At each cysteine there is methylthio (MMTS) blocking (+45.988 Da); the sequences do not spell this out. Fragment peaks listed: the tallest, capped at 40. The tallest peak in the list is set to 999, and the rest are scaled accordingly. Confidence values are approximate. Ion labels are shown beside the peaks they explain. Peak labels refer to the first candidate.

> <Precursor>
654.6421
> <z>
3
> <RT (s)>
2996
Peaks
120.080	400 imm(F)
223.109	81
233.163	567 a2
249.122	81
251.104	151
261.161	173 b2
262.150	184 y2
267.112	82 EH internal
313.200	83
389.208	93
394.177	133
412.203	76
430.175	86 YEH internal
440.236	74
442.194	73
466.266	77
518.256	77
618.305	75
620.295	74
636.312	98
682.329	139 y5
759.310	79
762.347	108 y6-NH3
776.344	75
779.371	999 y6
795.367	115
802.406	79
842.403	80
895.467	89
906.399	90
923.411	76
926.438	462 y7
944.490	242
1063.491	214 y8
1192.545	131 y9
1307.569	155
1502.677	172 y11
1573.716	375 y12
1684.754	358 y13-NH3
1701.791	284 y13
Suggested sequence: FLQAFYEHFPQYESR
Certainty: 99%
Mods: none; Calculated monoisotopic mass: 1960.9108 Da; Precursor error: -3.2 ppm; Matched intensity: 67%; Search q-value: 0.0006; Observed mass: 1960.904 Da

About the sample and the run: Proteolysis: trypsin. Spectra from TripleTOF 5600.